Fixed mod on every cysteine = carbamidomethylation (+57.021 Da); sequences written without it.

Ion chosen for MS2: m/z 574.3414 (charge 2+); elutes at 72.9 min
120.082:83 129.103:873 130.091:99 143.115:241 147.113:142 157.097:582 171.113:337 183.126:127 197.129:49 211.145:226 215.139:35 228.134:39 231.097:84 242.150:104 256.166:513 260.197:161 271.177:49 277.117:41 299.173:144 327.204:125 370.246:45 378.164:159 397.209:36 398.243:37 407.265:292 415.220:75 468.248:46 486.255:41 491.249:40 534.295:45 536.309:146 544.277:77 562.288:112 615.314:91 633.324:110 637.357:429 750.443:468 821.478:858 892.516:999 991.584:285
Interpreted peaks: 147.113 = y1 +K, 260.197 = y2 +L, 407.265 = y3 +F, 536.309 = y4 +E, 637.357 = y5 +T, 750.443 = y6 +L, 821.478 = y7 +A, 892.516 = y8 +A, 991.584 = y9 +V, 157.097 = b2 +GV, 256.166 = b3 +V, 327.204 = b4 +A, 398.243 = b5 +A, 129.103 = a2, 370.246 = a5, 171.113 = int(VA), 197.129 = int(LT-H2O), 215.139 = int(LT), 231.097 = int(TE), 242.150 = int(VAA), 277.117 = int(EF), 378.164 = int(TEF), 415.220 = int(ALTE), 491.249 = int(LTEF), 120.082 = F immonium
Peptide: GVVAALTEFLK
P(correct): 0.99
Modified residues: none
Formula: C54H90N12O15
Precursor error: +2.9 ppm
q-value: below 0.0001
Source protein: Histidinol-phosphate aminotransferase (hisC, Q57AR7)
Position in protein: 355-365
Organism: Brucella abortus
Residues whose order the peaks leave open: G1-V2

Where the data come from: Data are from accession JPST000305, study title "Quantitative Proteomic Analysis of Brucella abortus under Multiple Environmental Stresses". The biological source of the sample is Brucella abortus. Experimental condition: strain: 104-M; material: cells. Protein digestion was performed with trypsin. Instrument: Q Exactive.